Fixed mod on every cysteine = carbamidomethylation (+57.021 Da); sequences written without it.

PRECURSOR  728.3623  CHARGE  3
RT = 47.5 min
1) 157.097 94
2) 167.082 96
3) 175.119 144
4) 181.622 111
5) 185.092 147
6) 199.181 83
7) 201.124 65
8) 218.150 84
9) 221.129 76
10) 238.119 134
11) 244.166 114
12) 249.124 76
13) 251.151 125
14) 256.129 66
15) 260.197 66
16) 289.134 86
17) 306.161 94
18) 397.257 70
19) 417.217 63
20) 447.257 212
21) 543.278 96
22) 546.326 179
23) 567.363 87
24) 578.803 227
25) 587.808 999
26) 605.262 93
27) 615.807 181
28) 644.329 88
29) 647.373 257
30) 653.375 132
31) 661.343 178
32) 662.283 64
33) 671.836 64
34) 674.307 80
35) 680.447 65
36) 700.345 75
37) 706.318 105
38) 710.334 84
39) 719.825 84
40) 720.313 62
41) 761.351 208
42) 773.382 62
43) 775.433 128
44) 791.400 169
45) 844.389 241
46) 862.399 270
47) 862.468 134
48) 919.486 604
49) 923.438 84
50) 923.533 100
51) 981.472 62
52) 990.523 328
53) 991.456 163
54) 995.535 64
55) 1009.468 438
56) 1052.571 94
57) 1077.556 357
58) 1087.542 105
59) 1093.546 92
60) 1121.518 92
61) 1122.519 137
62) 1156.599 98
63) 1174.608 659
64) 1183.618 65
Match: SMKEEGVTFPSAGSQTVSAAAK, probability 99%
PTMs: none
Molecular formula: C92H151N25O34S
Monoisotopic mass: 2182.0576 Da
Precursor error: +3.4 ppm
Explained intensity: 68%
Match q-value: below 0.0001
Order not shown by the fragments: S1-E5, S18-A20, A21-K22
Peak identities: 157.097 internal-GV, 167.082 internal-PS-H2O, 185.092 internal-PS, 201.124 y2-NH3, 218.150 y2, 221.129 internal-TF-CO, 238.119 internal-PSA-H2O, 249.124 internal-TF, 256.129 internal-PSA, 447.257 y5, 546.326 y6, 578.803 y13-H2O^2+, 587.808 y13^2+, 605.262 b5, 647.373 y7, 661.343 y14^2+, 662.283 b6, 761.351 b7, 775.433 y8, 844.389 b8-H2O, 862.399 b8, 862.468 y9, 919.486 y10, 981.472 a9, 990.523 y11, 991.456 b9-H2O, 1009.468 b9, 1077.556 y12, 1156.599 y13-H2O, 1174.608 y13

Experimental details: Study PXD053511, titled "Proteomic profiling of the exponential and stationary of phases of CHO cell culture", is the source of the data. The sample is from Cricetulus griseus. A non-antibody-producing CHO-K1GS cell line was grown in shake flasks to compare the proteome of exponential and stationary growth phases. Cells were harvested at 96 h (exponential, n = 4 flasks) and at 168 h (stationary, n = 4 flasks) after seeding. Cells treated briefly with cycloheximide, pelleted, RIPA lysis with sonication, semi-automated SP3 tryptic digestion; nano-LC C18 (50 cm PepMap) 140 min gradient, Orbitrap Eclipse positive-mode DDA with HCD, Orbitrap MS2. Digestion enzyme: trypsin. Fragmentation was carried out by HCD, with Orbitrap Eclipse as the instrument.